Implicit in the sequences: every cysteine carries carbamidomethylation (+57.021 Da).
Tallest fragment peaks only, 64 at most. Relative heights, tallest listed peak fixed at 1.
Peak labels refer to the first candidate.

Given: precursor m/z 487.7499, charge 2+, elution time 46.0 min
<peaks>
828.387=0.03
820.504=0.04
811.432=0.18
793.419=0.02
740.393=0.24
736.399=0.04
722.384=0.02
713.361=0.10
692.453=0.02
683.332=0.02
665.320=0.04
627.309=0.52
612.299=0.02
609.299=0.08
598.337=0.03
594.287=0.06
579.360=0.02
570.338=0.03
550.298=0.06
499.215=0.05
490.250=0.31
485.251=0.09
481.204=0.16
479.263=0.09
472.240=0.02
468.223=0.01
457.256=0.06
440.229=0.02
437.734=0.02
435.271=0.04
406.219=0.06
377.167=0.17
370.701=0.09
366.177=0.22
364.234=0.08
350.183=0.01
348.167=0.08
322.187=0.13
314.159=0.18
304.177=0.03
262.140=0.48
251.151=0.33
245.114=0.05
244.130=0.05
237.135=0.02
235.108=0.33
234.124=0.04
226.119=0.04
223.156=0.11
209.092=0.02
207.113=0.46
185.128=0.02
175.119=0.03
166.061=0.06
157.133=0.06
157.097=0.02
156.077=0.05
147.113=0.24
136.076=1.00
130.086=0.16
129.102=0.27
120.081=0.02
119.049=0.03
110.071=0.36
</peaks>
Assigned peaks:
y1: 147.11
y2: 262.14
y3: 377.17
y4: 490.25
y5: 627.31
y5^2: 314.16
y6: 740.39
y6^2: 370.70
y7: 811.43
y7^2: 406.22
b2: 235.11
b4: 485.25
b5: 598.34
b6: 713.36
b7: 828.39
y1-H2O: 129.10
y1-NH3: 130.09
y2-H2O: 244.13
y2-NH3: 245.11
y4-H2O: 472.24
y5-H2O: 609.30
y6-H2O: 722.38
y7-H2O: 793.42
b4-H2O^2: 234.12
a2: 207.11
a4: 457.26
a5: 570.34
int AI-CO: 157.13
int AI: 185.13
int IH-CO: 223.16
int IH: 251.15
int AIH: 322.19
int IHL: 364.23
int HLD: 366.18
int AIHL: 435.27
int IHLD: 479.26
int HLDD: 481.20
imm(H): 110.07
imm(Y): 136.08
Suggested sequence: YAIHLDDK
How sure: 99%
Not ruled out: none
Molecular formula: C44H67N11O14; Explained intensity: 89%; Bonds covered: 7 of 7; Neutral mass: 973.485 Da; Order not fixed by the main ion series: none

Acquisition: The protease here was trypsin. The spectra come from Orbitrap Exploris 480, and fragmentation was by HCD.